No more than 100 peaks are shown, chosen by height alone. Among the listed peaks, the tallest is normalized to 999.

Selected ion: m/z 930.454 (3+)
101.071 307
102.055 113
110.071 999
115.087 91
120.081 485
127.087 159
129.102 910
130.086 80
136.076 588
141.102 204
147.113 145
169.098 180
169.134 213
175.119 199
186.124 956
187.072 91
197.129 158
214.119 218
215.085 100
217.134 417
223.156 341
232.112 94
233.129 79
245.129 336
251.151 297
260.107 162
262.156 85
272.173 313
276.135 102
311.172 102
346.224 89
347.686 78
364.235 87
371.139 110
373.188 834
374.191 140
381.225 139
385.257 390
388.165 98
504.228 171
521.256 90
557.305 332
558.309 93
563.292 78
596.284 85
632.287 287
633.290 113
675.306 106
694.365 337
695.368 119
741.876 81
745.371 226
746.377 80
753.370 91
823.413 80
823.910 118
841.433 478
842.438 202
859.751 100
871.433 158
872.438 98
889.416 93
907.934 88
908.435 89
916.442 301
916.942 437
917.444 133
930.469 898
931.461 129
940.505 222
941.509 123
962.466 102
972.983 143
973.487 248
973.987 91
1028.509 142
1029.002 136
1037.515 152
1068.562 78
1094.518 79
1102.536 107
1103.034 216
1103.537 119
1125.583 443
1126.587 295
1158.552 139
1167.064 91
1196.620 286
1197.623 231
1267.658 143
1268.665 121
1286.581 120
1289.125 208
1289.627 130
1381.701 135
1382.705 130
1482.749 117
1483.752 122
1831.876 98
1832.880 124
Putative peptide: NVPFQMQIGEYTNAAGQVFHGDIPR (firm)
Formula: C124H185N35O37S; Explained intensity: 72%; Backbone bonds with an ion: 19 of 24; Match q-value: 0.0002; Precursor neutral mass: 2788.340 Da; Residues whose order the peaks leave open: N1-V2, F4-Q5, M6-Q7, G9-E10, G21-D22
Peak assignments: 101.071: Imm-Q, 102.055: Imm-E, 110.071: Imm-H, 120.081: Imm-F, 136.076: Imm-Y, 169.134: internal-VP-CO, 175.119: y_1+, 186.124: a_2+, 187.072: internal-GE, 197.129: internal-VP, 214.119: b_2+, 217.134: internal-PF-CO, 232.112: internal-QM-CO, 245.129: internal-PF, 260.107: internal-QM, 272.173: y_2+, 276.135: internal-FQ, 311.172: b_3+, 347.686: y_6++, 373.188: internal-PFQ, 374.191: internal-PFQ 13C, 385.257: y_3+, 388.165: internal-QMQ, 504.228: internal-PFQM, 557.305: y_5+, 558.309: y_5+ 13C, 563.292: y_10++, 632.287: internal-PFQMQ, 633.290: internal-PFQMQ 13C, 694.365: y_6+, 695.368: y_6+ 13C, 741.876: y_14++, 745.371: internal-PFQMQI, 746.377: internal-PFQMQI 13C, 823.413: y_15++, 823.910: y_15++ 13C, 841.433: y_7+, 842.438: y_7+ 13C, 907.934: y_17-NH3++, 908.435: y_17-NH3++ 13C, 916.442: y_17++, 916.942: y_17++ 13C, 917.444: y_17++ 13C2, 940.505: y_8+, 941.509: y_8+ 13C, 972.983: y_18++, 973.487: y_18++ 13C, 973.987: y_18++ 13C2, 1028.509: y_19-NH3++, 1029.002: y_19-NH3++ 13C, 1068.562: y_9+, 1102.536: y_20++, 1103.034: y_20++ 13C, 1103.537: y_20++ 13C2, 1125.583: y_10+, 1126.587: y_10+ 13C, 1196.620: y_11+, 1197.623: y_11+ 13C, 1267.658: y_12+, 1268.665: y_12+ 13C, 1381.701: y_13+, 1382.705: y_13+ 13C, 1482.749: y_14+, 1483.752: y_14+ 13C, 1831.876: y_17+, 1832.880: y_17+ 13C

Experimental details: Digestion of the proteins employed trypsin. Precursors were fragmented using HCD.